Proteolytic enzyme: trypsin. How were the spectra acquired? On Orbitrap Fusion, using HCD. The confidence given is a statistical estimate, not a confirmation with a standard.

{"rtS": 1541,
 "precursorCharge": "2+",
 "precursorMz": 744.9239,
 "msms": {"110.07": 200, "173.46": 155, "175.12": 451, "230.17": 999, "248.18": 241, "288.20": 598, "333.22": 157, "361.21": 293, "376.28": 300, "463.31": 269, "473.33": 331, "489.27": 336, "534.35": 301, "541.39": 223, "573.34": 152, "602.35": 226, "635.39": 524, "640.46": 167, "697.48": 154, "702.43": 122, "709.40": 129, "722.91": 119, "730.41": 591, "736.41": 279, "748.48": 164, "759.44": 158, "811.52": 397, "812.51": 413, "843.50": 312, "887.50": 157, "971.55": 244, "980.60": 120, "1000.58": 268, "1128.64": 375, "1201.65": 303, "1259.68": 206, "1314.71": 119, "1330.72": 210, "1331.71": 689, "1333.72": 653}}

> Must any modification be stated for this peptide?
Affirmative: a TMT 6/10/11-plex tag on the N-terminus.

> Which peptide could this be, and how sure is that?
  (+229.16)-MQLQLQTELR: secure

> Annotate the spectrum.
y1 (175.12), tag ion (230.17), y2 (288.20), a1 (333.22), b1 (361.21), b2 (489.27), b3 (602.35), b4 (730.41), precursor-NH3 2+ (736.41), y6 (759.44), b5 (843.50), y7 (887.50), b6 (971.55), y8 (1000.58), y9 (1128.64), b8 (1201.65)

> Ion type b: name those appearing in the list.
b1, b2, b3, b4, b5, b6 and b8.

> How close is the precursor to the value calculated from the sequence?
Theoretical m/z 744.9239; mass error 0.0 ppm.

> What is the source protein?
Coiled-coil domain-containing protein 136 (CCDC136, Q96JN2), residues 391 to 400.

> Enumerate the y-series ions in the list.
y1, y2, y6, y7, y8 and y9.